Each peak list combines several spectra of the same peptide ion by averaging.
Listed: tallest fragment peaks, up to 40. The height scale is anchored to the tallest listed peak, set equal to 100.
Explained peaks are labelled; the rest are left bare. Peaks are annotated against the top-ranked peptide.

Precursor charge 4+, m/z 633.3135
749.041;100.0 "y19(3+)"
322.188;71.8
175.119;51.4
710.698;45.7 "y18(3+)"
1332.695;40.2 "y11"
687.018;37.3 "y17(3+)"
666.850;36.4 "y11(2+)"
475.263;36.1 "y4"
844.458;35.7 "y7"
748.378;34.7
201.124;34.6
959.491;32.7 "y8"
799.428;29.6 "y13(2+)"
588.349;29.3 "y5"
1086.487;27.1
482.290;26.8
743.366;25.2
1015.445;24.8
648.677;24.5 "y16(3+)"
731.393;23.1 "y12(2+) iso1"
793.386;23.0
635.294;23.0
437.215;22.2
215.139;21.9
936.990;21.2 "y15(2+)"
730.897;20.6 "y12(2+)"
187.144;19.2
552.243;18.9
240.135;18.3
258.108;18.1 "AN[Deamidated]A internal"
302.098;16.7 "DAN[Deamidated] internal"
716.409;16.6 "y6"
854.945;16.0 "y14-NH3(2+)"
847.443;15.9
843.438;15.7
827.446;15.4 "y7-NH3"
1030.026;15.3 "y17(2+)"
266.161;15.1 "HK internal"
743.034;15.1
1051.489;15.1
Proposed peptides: {"GDIDAN[Deamidated]AFQHKPYLDQQLKDRG": "99%"}
Modified residues: deamidation on N6; Theoretical neutral mass: 2529.2248 Da; Order not shown by the fragments: G1-I3, F8-Q9, P12-L14, K19-G22

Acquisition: Sample source (organism): Escherichia coli. The fragmentation method was HCD.